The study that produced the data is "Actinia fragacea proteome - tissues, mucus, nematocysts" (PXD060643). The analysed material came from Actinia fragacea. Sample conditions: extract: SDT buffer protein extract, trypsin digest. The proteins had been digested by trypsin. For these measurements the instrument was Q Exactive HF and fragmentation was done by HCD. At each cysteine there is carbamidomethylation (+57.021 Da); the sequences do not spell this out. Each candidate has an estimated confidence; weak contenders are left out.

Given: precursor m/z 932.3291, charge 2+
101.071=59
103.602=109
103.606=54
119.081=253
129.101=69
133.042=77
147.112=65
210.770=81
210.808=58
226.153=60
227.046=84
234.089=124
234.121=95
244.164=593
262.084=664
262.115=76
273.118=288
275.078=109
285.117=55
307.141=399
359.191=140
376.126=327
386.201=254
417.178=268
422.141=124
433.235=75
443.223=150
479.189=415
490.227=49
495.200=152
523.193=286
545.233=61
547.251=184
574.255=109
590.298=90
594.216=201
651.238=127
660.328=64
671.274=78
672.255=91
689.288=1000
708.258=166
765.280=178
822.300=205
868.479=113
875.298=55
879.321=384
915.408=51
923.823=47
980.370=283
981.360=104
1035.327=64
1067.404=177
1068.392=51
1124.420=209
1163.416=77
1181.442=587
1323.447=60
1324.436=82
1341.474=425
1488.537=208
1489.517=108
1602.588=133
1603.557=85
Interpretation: TCNFCGGSTGGGGGN(+0.98)GDCK
Posterior probability: 90%
Also possible: -
Modified residues: deamidation on N15; Precursor mass error: -9.7 ppm; Intensity explained: 57%; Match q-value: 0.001; From protein: Metalloendopeptidase (LOC116290089, A0A6P8HBG8); Order taken from the database: T1-C2, G16-D17
Matched peaks: y1-H2O (129.101), immonium C(cam) (133.042), y1 (147.112), a2 (234.089), int NF-CO (234.121), b2 (262.084), int NF (262.115), int TGGG (273.118), int CN (275.078), y2 (307.141), b3 (376.126), y4 (479.189), a4 (495.200), b4 (523.193), y5 (594.216), y6 (651.238), y7 (708.258), y8 (765.280), y9 (822.300), y10 (879.321), parent-NH3^2+ (923.823), y11 (980.370), y12 (1067.404), y13 (1124.420), y14 (1181.442), y15-NH3 (1324.436), y15 (1341.474), y16 (1488.537), y17 (1602.588)